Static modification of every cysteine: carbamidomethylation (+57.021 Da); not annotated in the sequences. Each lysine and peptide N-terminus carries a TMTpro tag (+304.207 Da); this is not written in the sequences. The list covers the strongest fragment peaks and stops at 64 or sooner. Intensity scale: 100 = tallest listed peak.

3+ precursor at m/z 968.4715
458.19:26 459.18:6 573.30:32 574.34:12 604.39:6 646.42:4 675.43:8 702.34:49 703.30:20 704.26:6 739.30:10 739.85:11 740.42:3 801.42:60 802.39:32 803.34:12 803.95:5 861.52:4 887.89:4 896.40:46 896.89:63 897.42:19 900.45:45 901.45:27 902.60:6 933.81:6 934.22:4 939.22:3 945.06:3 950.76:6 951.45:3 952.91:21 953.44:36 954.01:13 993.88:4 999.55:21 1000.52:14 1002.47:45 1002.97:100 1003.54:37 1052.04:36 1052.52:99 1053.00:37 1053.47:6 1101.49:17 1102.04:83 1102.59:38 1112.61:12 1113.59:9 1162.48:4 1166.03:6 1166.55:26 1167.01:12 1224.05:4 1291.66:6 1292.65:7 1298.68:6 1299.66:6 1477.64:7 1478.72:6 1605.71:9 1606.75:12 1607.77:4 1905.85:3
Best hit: DALAGEDDAEDAQWLVVVEDPDAR [99%]
Modifications: only the fixed ones
Molecular formula: C118[13C]7H192N30[15N]2O47
Calculated monoisotopic mass: 2902.3793 Da
Matched intensity: 62%
Backbone bonds with an ion: 14 of 23
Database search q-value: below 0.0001
Order not shown by the fragments: D1-L3, G5-E6, D7-A9, D11-A12, P21-R24
Peak assignments: 458.19 [y(4)] | 573.30 [y(5) +D] | 702.34 [y(6) +E] | 801.42 [y(7) +V] | 900.45 [y(8) +V] | 999.55 [y(9) +V] | 1112.61 [y(10) +L] | 1298.68 [y(11) +W] | 604.39 [b(3) +DAL] | 675.43 [b(4) +A] | 861.52 [b(6) +GE] | 1162.48 [b(9) +DDA] | 1291.66 [b(10) +E] | 646.42 [b(10) 2+] | 1477.64 [b(12) +DA] | 739.30 [b(12) 2+] | 1605.71 [b(13) +Q] | 896.89 [b(14) 2+ +W] | 953.44 [b(15) 2+ +L] | 1002.97 [b(16) 2+ +V] | 1052.04 [b(17) 2+ +V] | 1102.04 [b(18) 2+ +V] | 1166.55 [b(19) 2+ +E] | 459.18 [y(4) isotope] | 574.34 [y(5) isotope] | 703.30 [y(6) isotope] | 802.39 [y(7) isotope] | 901.45 [y(8) isotope] | 1000.52 [y(9) isotope] | 1113.59 [y(10) isotope] | 1299.66 [y(11) isotope] | 1478.72 [b(12) isotope] | 1606.75 [b(13) isotope]

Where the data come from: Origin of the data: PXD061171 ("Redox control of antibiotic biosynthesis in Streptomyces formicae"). The sample under study is from Streptomyces formicae. Experimental condition: material: whole-cell biomass; medium: SFM agar; time: 5 days growth. The protein sample was treated with trypsin for digestion. How were the spectra acquired? On Orbitrap Eclipse, using CID. Low-resolution MS/MS; allow 0.5 m/z on fragment masses.